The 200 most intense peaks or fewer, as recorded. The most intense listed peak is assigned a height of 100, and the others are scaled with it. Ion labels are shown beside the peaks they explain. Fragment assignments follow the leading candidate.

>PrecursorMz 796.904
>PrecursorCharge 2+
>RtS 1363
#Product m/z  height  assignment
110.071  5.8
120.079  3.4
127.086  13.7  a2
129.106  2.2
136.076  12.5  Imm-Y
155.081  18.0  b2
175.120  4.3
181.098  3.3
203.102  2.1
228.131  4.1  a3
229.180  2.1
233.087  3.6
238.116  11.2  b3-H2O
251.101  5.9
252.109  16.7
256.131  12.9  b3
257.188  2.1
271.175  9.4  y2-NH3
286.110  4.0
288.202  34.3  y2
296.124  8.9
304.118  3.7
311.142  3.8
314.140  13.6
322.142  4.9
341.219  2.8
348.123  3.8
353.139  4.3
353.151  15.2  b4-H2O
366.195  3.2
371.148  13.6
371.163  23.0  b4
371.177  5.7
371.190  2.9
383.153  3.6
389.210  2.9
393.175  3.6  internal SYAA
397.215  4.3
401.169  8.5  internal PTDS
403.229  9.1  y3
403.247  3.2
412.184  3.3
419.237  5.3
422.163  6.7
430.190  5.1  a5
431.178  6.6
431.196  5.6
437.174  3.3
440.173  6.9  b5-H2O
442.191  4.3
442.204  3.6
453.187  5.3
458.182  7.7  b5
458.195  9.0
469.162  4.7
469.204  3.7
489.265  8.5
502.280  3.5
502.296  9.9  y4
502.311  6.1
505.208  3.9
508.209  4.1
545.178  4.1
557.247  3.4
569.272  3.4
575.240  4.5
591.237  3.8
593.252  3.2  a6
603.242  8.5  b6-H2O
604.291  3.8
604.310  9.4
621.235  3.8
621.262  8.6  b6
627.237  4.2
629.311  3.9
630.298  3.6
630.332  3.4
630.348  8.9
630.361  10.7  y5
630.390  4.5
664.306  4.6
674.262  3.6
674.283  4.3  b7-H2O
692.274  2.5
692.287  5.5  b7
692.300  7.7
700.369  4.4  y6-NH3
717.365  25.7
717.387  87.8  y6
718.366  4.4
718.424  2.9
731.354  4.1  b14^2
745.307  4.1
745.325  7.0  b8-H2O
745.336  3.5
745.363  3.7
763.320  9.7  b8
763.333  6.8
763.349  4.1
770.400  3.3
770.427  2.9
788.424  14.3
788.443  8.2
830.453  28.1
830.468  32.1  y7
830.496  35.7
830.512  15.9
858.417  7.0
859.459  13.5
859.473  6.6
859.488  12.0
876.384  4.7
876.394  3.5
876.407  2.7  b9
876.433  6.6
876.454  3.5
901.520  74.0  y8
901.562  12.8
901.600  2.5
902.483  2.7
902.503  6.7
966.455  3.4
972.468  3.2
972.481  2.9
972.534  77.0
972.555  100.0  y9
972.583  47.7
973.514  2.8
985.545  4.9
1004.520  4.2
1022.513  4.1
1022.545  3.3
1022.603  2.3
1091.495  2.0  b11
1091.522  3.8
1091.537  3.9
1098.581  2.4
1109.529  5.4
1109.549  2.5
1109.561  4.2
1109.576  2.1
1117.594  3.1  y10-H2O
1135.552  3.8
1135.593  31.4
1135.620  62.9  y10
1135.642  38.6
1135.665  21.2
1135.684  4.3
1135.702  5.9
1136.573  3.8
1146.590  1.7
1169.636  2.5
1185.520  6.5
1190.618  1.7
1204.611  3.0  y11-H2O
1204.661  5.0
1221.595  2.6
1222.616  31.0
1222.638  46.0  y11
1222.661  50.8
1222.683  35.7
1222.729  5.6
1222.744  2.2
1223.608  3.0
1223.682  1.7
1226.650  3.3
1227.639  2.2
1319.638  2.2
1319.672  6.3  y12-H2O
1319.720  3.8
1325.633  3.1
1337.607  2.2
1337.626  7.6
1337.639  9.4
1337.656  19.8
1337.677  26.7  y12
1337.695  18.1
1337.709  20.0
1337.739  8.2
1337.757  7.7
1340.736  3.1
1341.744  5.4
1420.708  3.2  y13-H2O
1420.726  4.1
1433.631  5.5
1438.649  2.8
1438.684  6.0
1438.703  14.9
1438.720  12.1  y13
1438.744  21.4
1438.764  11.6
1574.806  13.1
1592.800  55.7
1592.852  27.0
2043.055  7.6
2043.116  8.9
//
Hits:
* GPTDSYAAISQVDRL, high, 99%
Formula: C68H109N19O25
Calculated monoisotopic mass: 1591.7842 Da
Matched intensity: 36%
Bonds covered: 13 of 14
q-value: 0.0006
Taxon: Homo sapiens
Neutral mass: 1591.793 Da

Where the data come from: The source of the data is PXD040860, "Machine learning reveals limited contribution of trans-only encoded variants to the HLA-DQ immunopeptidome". Organism: Homo sapiens. Sample details: run type: fraction series; strain: IHW09090; material: HLA-homozygous B lymphoblastoid cells; medium: RPMI with 15% fetal bovine serum and sodium pyruvate; extract: HLA-DQ-bound peptides (SPVL3 antibody affinity eluate); fraction: RP-HPLC fraction 22. Protease treatment was omitted before the peptides were measured. Spectra were acquired on TripleTOF 5600.